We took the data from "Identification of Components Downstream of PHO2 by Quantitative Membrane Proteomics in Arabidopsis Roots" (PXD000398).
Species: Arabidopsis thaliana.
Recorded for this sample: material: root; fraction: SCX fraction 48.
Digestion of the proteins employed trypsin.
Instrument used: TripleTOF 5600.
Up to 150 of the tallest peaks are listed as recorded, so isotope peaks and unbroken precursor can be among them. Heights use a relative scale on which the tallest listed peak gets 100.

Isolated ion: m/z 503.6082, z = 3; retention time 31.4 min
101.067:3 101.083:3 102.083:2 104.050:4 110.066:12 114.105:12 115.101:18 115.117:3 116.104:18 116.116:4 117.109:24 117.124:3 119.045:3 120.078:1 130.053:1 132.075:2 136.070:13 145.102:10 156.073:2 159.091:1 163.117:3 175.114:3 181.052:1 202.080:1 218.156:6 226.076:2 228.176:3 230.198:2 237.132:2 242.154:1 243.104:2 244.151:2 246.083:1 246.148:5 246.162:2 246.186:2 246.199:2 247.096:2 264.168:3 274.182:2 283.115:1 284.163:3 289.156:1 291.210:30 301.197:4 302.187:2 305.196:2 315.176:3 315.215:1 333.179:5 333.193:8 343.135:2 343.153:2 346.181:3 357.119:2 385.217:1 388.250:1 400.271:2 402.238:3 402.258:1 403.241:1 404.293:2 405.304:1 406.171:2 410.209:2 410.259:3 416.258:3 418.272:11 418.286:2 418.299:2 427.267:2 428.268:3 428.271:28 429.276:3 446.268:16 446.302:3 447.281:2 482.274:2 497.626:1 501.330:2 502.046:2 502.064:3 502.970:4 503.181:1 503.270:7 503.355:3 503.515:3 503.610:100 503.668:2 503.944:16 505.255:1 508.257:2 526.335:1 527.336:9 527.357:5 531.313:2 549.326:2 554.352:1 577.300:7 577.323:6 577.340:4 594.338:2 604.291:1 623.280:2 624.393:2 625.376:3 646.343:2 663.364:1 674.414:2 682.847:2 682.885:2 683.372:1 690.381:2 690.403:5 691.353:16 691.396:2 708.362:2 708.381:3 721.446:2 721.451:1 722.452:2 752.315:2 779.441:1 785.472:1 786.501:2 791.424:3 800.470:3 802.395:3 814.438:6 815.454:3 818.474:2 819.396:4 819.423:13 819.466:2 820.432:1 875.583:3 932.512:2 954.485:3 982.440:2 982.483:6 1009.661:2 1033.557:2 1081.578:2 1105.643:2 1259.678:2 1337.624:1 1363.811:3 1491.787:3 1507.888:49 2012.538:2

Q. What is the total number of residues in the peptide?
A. Peptide length = 10 residues.

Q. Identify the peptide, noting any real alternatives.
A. [iTRAQ4plex]-TSLMNQYVHK[iTRAQ4plex] 0.99

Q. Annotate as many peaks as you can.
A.
104.050	imm M
114.105	tag reporter
115.101	tag reporter
115.117	tag reporter
116.104	tag reporter
116.116	tag reporter
117.109	tag reporter
246.162	b1+
291.210	y1+
305.196	a2+
315.176	b2-H2O+
333.193	b2+
406.171	NQY internal
418.272	a3+
428.268	b3-H2O+
428.271	y2+
429.276	y2+ 13C
446.268	b3+
503.610	parent+++
503.944	parent+++ 13C
527.336	y3+
577.323	b4+
663.364	a5+
690.403	y4+
691.353	b5+
791.424	a6+
802.395	b6-NH3+
818.474	y5+
819.423	b6+
820.432	b6+ 13C
932.512	y6+
954.485	a7+
982.483	b7+